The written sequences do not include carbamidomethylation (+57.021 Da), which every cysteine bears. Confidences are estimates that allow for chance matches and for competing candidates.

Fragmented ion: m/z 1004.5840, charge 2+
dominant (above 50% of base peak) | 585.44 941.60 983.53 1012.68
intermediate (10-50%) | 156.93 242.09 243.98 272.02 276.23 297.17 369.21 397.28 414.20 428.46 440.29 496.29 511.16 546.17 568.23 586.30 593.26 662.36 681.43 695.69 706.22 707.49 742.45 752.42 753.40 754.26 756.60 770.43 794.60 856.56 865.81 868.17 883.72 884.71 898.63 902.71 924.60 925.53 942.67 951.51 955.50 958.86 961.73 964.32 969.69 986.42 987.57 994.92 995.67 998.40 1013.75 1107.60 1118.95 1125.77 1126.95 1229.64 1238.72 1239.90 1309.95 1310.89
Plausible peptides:
- ATVAAGDLALIAGQK[Carbamyl]PVITR [0.90]
Molecular formula: C88H154N26O27
Calculated mass: 2007.1477 Da
Explained intensity: 48%
Backbone bonds with an ion: 11 of 19
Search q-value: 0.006
Organism: Methylorubrum extorquens
Fragment matches: [(941.60, "y8"), (1012.68, "y9"), (585.44, "y5"), (752.42, "b9-H2O"), (568.23, "b7-H2O"), (1125.77, "y10"), (1238.72, "y11"), (414.20, "b5"), (586.30, "b7"), (681.43, "b8-H2O"), (884.71, "y7"), (276.23, "y2"), (1013.75, "y9 M+1"), (1239.90, "y11 M+1"), (770.43, "b9"), (995.67, "precursor-H2O++"), (756.60, "y6"), (942.67, "y8 M+1"), (753.40, "b9-H2O M+1"), (1126.95, "y10 M+1"), (924.60, "y8-NH3"), (1309.95, "y12"), (742.45, "a9")]

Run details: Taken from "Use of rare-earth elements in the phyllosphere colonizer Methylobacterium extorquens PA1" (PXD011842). Organism of origin: Methylorubrum extorquens PA1. The sample: strain: PA1; material: bacterial cells. The proteins underwent trypsin digestion. Spectra were recorded on Orbitrap Fusion using HCD fragmentation. Expect fragment mass errors of up to 0.5 m/z.